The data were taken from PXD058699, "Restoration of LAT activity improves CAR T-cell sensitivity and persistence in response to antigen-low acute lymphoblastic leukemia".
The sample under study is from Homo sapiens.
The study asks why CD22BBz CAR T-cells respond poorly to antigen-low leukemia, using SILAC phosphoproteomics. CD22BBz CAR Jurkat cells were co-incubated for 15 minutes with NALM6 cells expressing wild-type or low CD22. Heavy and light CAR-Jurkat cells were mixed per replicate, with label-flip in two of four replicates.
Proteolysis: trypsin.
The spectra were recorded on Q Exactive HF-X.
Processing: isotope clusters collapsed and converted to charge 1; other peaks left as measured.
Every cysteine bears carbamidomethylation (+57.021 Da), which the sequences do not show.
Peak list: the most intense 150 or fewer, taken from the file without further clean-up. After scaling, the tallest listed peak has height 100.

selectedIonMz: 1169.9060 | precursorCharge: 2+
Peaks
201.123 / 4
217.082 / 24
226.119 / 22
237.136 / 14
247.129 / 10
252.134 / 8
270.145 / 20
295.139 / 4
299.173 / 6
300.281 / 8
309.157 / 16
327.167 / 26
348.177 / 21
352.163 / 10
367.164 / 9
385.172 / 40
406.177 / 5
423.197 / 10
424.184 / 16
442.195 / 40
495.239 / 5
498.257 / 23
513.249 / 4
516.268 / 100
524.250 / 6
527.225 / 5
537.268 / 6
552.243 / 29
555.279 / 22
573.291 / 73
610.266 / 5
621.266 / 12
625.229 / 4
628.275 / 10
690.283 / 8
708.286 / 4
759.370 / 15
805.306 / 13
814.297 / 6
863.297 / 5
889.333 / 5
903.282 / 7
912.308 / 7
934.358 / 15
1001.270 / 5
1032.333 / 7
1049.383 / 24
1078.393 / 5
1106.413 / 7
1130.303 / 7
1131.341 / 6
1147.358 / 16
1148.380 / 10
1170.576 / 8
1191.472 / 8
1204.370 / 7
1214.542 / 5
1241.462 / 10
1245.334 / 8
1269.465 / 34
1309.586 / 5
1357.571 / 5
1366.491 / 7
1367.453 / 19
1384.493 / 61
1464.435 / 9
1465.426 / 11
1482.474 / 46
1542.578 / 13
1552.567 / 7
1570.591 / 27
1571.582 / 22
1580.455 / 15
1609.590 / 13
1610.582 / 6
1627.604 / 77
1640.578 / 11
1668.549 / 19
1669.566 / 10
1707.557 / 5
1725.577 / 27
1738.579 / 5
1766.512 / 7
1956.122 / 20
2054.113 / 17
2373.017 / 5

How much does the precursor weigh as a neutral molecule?
Evaluating 2 × (m/z − 1.00728) gives 2337.797 Da.

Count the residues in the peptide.
It contains 20 residues.

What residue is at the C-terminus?
Leucine or isoleucine [L/I].

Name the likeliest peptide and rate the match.
VHDAES(ph)S(ph)DEDGYDWGPATDL
Estimated confidence: 99%

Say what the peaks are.
y2 at 247.13; y3 at 348.18; y5 at 516.27; y6 at 573.29; y7 at 759.37; b2 at 237.14; b3 at 352.16; b4 at 423.20; b5 at 552.24; b8 at 1001.27; b9 at 1130.30; b10 at 1245.33; b12 at 1465.43; b13 at 1580.46; b14 at 1766.51; y5-H2O at 498.26; y6-H2O at 555.28; b6-H3PO4 at 621.27; b8-H3PO4 at 903.28; b9-H3PO4 at 1032.33; b10-H3PO4 at 1147.36; b11-H3PO4 at 1204.37; b12-H3PO4 at 1367.45; b13-H3PO4 at 1482.47; b14-H3PO4 at 1668.55; b15-H3PO4 at 1725.58; b15-H3PO4 2+ at 863.30; a5 at 524.25; internal TD at 217.08; internal GPA at 226.12; internal PAT-H2O at 252.13; internal PAT at 270.15; internal GPAT at 327.17; internal PATD at 385.17; b14-H3PO4 13C at 1669.57

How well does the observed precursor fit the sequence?
We calculate m/z 1169.9067, so the error is -0.6 ppm.

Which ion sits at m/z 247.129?
mz=247.129; ion=y2; description=the last 2 residues (DL), charge 1+